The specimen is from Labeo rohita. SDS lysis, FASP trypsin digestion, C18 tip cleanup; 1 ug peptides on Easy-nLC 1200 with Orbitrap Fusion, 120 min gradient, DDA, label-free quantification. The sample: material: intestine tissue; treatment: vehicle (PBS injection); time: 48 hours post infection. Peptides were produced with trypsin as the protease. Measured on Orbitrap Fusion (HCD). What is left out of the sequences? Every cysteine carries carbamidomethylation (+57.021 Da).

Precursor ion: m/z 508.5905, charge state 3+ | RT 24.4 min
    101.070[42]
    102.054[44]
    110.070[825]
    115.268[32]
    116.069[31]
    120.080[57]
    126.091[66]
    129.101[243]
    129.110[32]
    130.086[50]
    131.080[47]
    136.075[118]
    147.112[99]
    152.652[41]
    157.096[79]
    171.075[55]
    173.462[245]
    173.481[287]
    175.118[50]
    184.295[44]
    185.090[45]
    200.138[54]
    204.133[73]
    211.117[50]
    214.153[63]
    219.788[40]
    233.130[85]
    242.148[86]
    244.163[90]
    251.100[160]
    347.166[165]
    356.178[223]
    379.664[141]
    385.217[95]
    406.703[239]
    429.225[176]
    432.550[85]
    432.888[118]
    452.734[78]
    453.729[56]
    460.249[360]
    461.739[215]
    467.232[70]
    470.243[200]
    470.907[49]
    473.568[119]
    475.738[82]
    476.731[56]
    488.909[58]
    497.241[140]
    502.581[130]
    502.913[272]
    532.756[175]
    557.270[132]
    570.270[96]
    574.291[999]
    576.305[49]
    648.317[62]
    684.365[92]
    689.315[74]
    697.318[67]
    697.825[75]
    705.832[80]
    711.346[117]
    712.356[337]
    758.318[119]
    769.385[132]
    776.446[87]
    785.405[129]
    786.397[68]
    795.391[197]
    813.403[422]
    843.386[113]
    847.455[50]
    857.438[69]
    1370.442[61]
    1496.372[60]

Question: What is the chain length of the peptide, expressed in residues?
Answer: A total of 13 residues.

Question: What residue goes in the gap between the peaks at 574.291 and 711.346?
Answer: Taking the difference yields 137.055, in agreement with histidine (H), residue mass 137.059.

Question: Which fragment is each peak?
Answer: y5 574.291 | immonium H 110.070 | b7 813.403 | y4 460.249 | b6 712.356 | parent-NH3+++ 502.913 | y7++ 406.703 | y6++ 356.178 | b7-H2O 795.391 | b9++ 532.756 | y3 347.166 | y5-NH3 557.270 | parent-H2O+++ 502.581 | a7 785.405 | y11+++ isotope 432.888 | y6 711.346 | y10++ 570.270 | b3 385.217 | a6 684.365 | y11+++ 432.550 | b8++ 475.738 | y12++ 705.832 | y12-NH3++ isotope 697.825 | y12-NH3++ 697.318 | y11++ 648.317 | immonium E 102.054

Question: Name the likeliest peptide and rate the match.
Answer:
1) IDRPTETHNIGRD | confident